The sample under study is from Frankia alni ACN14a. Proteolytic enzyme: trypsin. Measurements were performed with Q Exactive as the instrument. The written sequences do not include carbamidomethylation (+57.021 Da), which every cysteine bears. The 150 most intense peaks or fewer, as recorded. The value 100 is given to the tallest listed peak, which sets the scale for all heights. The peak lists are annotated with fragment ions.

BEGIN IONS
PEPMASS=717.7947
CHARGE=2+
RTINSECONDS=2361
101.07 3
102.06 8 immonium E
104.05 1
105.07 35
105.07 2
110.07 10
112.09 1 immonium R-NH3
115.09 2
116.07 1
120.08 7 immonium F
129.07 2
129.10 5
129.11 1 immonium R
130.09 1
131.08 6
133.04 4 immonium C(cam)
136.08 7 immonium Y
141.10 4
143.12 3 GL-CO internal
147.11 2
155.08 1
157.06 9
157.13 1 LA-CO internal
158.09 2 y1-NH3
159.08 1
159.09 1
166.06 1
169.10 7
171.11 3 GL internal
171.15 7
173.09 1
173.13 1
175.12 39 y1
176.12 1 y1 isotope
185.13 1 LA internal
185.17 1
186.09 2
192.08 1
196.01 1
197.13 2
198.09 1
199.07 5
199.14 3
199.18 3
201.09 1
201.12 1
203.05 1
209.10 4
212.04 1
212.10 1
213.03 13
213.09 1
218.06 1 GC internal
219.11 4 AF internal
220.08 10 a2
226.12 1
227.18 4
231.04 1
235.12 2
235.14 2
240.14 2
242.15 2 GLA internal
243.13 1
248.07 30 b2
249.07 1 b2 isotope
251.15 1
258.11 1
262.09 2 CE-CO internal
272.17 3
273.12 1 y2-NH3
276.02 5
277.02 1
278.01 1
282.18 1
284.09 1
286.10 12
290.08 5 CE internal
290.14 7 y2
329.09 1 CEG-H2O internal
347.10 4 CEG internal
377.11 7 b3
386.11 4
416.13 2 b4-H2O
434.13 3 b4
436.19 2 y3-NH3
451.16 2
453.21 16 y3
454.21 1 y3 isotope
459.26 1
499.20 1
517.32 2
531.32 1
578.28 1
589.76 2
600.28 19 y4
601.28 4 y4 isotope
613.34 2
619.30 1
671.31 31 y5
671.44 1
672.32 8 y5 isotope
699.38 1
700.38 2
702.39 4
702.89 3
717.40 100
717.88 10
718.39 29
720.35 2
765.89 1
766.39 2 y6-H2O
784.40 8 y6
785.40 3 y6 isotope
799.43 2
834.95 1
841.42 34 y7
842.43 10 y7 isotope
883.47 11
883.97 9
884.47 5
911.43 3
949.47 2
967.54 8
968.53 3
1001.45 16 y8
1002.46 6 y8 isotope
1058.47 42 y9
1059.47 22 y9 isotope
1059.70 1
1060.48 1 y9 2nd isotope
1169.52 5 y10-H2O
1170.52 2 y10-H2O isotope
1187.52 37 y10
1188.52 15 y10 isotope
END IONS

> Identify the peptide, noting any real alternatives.
SCEGCGLAFYDR
Reliability: 99%

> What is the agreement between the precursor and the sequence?
The expected m/z is 717.7925, making the error +3.1 ppm.

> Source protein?
Zinc finger CGNR domain-containing protein (FRAAL5391, Q0RET2), residues 153 to 164.

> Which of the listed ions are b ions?
b2, b3 and b4.

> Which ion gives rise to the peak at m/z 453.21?
At m/z 453.21 the ion is y3, which denotes the last 3 residues (YDR), charge 1+.